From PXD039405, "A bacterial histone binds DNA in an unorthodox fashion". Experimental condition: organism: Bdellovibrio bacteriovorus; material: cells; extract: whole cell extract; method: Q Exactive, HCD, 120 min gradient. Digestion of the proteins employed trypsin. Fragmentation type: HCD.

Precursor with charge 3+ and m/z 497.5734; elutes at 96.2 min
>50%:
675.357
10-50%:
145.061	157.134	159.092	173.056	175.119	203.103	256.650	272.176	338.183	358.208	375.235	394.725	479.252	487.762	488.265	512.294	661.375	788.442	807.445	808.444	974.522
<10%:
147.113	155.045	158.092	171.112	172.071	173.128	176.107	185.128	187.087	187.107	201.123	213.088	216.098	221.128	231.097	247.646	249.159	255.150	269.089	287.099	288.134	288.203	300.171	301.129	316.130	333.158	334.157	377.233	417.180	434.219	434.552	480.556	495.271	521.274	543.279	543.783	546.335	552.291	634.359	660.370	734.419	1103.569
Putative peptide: DGNTEWIYHSLR
Conf.: 99%
Modified residues: none
Chemical formula: C66H95N19O21
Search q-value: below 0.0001
From protein: KAP NTPase domain-containing protein (Bd0194, Q6MR98)
Residues: 570-581
Assigned peaks:
675.36 y5
512.29 y4
788.44 y6
375.24 y3
159.09 immonium W
338.18 y5++
974.52 y7
272.18 internal WI-CO
479.25 y7-NH3++
145.06 a2
256.65 y4++
175.12 y1
488.27 y7++ isotope
173.06 b2
487.76 y7++
358.21 y3-NH3
203.10 internal TE-CO
394.73 y6++
316.13 internal EW
301.13 internal YH
216.10 internal NT
543.28 y8-H2O++
287.10 b3
417.18 internal TEW
231.10 internal TE
1103.57 y8
247.65 y4-H2O++
213.09 internal TE-H2O
172.07 internal GN
173.13 internal SL-CO
201.12 internal SL
288.13 internal EW-CO
495.27 y4-NH3
300.17 internal WI
288.20 y2
269.09 b3-H2O
155.05 b2-H2O
158.09 y1-NH3